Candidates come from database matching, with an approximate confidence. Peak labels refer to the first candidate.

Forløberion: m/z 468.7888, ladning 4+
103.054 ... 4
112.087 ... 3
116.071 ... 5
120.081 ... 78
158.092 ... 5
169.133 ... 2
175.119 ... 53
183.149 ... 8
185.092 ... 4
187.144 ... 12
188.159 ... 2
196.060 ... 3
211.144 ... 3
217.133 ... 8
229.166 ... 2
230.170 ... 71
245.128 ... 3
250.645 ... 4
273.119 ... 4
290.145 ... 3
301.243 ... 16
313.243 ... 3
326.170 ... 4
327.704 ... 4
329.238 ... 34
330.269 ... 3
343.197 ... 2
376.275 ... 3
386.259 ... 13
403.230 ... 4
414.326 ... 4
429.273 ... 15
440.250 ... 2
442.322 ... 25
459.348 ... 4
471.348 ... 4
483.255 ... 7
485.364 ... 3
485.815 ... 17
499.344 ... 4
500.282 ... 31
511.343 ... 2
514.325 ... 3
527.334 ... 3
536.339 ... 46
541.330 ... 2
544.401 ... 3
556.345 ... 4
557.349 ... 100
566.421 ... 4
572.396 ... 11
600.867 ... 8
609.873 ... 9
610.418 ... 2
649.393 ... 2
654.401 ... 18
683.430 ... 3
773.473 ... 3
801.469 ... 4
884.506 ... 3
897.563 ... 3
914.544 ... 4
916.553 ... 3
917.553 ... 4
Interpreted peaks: {"175.119": "y1", "290.145": "y2", "403.230": "y3", "500.282": "y4", "250.645": "y4++", "429.273": "y5++", "485.815": "y6++", "536.339": "y7++", "609.873": "y8++", "329.238": "b1", "442.322": "b2", "557.349": "b3", "654.401": "b4", "801.469": "b5", "158.092": "y1-NH3", "273.119": "y2-NH3", "483.255": "y4-NH3", "527.334": "y7-H2O++", "600.867": "y8-H2O++", "649.393": "y9-H2O++", "884.506": "b6-H2O", "301.243": "a1", "414.326": "a2", "773.473": "a5", "183.149": "internal PL-CO", "211.144": "internal PL", "217.133": "internal PF-CO", "245.128": "internal PF", "326.170": "internal LDP", "471.348": "internal IK[TMT6plex]", "572.396": "internal TIK[TMT6plex]", "683.430": "internal K[TMT6plex]PLD", "112.087": "imm. R-NH3", "120.081": "imm. F", "230.170": "whole tag"}
Likeliest peptide: [TMT6plex]-VLDPFTIK[TMT6plex]PLDR
Reliability: high, 99%
Elemental formula: C82[13C]8H148N18[15N]2O22 | Mass error: -1.3 ppm | Intensity explained: 85% | Bond coverage: 11 of 11 | Measured neutral mass: 1871.126 Da

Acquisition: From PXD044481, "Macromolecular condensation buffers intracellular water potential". Source species: Mus musculus. Sample conditions: material: primary lung fibroblasts; tmt channels: control, hypoosmotic, hyperosmotic, low temperature, high temperature (duplicates) mixed in one run. Proteolysis: trypsin. Peptides were fragmented with HCD and the spectra were recorded on Q Exactive.